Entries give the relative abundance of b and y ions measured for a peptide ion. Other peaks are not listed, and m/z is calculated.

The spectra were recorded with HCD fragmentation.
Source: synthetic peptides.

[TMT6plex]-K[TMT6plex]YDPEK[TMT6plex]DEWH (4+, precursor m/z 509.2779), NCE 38
{156.077, 69} [y1]
{294.218, 4} [b1^2]
{342.156, 6} [y2]
{375.749, 3} [b2^2]
{433.263, 100} [b3^2]
{481.789, 1} [b4^2]
{483.629, 2} [b6^3]
{521.971, 24} [b7^3]
{546.310, 2} [b5^2]
{564.985, 18} [b8^3]
{585.293, 5} [y7^2]
{627.012, 3} [b9^3]
{782.453, 1} [b7^2]
{846.974, 2} [b8^2]
{865.518, 3} [b3]

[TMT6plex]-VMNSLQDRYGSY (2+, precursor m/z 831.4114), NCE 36
{182.081, 11} [y1]
{269.113, 10} [y2]
{326.135, 3} [y3]
{329.239, 65} [b1]
{460.279, 30} [b2]
{489.198, 3} [y4]
{574.322, 29} [b3]
{587.316, 21} [b8^2]
{645.299, 100} [y5]
{661.354, 52} [b4]
{668.848, 2} [b9^2]
{697.358, 6} [b10^2]
{740.874, 12} [b11^2]
{760.326, 10} [y6]
{774.438, 49} [b5]
{888.385, 10} [y7]
{902.497, 26} [b6]
{1001.469, 14} [y8]
{1017.524, 50} [b7]
{1088.501, 22} [y9]
{1202.544, 27} [y10]
{1333.584, 72} [y11]

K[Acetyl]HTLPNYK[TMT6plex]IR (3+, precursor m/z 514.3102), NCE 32
{175.119, 8} [y1]
{308.172, 50} [b2]
{409.219, 5} [b3]
{510.314, 42} [y6^2]
{522.303, 2} [b4]
{566.856, 20} [y7^2]
{617.379, 100} [y8^2]
{627.364, 2} [b8^2]
{645.461, 1} [y3]
{683.906, 2} [b9^2]
{685.909, 16} [y9^2]
{1019.620, 3} [y6]